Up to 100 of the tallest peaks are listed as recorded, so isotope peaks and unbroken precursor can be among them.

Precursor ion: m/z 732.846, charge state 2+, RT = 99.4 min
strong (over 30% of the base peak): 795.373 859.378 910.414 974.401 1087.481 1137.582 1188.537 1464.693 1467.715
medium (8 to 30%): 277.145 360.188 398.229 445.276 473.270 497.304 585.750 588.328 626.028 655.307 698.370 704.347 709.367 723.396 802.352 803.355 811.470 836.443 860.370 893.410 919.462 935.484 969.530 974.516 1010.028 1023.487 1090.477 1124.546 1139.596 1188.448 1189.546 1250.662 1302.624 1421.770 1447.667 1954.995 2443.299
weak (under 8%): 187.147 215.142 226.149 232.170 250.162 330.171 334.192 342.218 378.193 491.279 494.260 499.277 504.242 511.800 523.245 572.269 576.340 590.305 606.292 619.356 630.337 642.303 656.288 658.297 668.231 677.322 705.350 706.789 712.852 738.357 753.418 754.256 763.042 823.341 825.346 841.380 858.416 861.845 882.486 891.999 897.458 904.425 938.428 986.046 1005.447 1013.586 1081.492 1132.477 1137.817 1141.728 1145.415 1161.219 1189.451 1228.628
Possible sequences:
* YLTLDGFDAM[Oxidation]FR, 0.90
Mods: oxidation on M10; Intensity explained: 34%; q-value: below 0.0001; From protein: Cytoplasmic FMR1-interacting protein 1 (CYFIP1, Q7L576); Protein's organism: Homo sapiens; Neutral mass: 1463.677 Da
Peak assignments:
y6: 802.35
y7: 859.38
y8: 974.40
y9: 1087.48
y10: 1188.54
b4: 491.28
y6-CH4SO: 738.36
y7-CH4SO: 795.37
y7-H2O: 841.38
y9-CH4SO: 1023.49
y11-H2O++: 642.30
b3-H2O: 360.19
b4-H2O: 473.27
y6 isotope: 803.36
y10 isotope: 1189.55
Probable co-eluting peptide: TLIYYLDEIPPK, charge 2, m/z 732.90; its peaks: y6 698.37, y8 974.52, y9 1137.58, y10 1250.66

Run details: This sample is of Homo sapiens origin. Sample details: material: esophageal biopsy. Digest: trypsin. Spectra were acquired on timsTOF Pro 2.